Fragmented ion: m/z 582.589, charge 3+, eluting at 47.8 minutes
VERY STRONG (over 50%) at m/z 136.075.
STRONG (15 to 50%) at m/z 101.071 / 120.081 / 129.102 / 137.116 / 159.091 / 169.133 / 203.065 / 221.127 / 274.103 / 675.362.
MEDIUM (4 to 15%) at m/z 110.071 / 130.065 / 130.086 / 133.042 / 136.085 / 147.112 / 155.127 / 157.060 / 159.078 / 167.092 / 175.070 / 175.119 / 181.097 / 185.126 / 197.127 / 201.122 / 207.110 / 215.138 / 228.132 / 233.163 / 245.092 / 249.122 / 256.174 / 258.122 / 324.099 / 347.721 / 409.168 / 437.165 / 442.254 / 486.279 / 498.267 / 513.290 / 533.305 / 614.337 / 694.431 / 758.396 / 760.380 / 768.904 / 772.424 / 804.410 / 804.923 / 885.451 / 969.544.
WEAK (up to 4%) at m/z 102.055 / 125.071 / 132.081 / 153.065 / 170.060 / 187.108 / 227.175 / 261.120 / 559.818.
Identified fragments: 155.13 is y1 | 256.17 is y2 | 442.25 is y3 | 513.29 is y4 | 614.34 is y5 | 885.45 is y8 | 203.07 is b2 | 274.10 is b3 | 437.17 is b4 | 137.12 is y1-H2O | 175.07 is a2 | 409.17 is a4 | 133.04 is immonium C(cam) | 136.08 is immonium Y | 159.09 is immonium W
Top candidate: SDAYYC(+57.02)TGDVTAWTK(+8.01)
Reliability: near certain
Modifications: carbamidomethylation on C6 and a heavy SILAC label on K15; Molecular formula: C70[13C]6H108N16[15N]2O27S; Explained intensity: 41%; Source protein: Poly [ADP-ribose] polymerase 1 (PARP1, P09874); Location: 306-320

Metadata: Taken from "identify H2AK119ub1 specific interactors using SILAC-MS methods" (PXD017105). The biological material was derived from Homo sapiens. The sample: strain: HEK293T; material: nuclear extract pull-down; extract: mononucleosome pull-down, in-gel digest; bait: H2AK119ub1 mononucleosome and unmodified H2A mononucleosome mixed. Digested with trypsin. The instrument in this experiment was Q Exactive; ions were fragmented by HCD.